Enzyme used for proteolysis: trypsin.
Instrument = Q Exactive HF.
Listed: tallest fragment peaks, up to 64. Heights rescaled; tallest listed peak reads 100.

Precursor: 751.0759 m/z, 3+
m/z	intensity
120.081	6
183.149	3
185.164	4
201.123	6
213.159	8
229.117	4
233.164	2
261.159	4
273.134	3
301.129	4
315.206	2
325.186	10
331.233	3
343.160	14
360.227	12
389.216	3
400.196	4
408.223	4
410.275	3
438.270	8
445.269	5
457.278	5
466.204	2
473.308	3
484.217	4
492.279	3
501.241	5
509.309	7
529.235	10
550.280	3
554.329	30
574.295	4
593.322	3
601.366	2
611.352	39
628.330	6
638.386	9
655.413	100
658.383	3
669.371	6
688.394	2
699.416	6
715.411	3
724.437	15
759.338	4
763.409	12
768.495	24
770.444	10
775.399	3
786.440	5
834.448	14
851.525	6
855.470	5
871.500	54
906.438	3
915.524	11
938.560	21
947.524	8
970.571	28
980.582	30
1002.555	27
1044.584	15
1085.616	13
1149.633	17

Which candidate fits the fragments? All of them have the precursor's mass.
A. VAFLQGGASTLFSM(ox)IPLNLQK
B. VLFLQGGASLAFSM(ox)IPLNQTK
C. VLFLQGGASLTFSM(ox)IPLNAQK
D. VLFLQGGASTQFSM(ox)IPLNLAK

Option D.

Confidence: near certain, 99%
Matched peaks: 331.233 = y3+, 445.269 = y4+, 655.413 = y6+, 768.495 = y7+, 915.524 = y8+, 1002.555 = y9+, 1149.633 = y10+, 213.159 = b2+, 360.227 = b3+, 473.308 = b4+, 601.366 = b5+, 658.383 = b6+, 715.411 = b7+, 786.440 = b8+, 201.123 = y2-NH3+, 638.386 = y6-NH3+, 851.525 = y8-CH4SO+, 938.560 = y9-CH4SO+, 855.470 = b9-H2O+, 185.164 = a2+, 325.186 = internal-PLN, 389.216 = internal-FLQ, 438.270 = internal-IPLN, 509.309 = internal-PLNLA, 120.081 = immonium F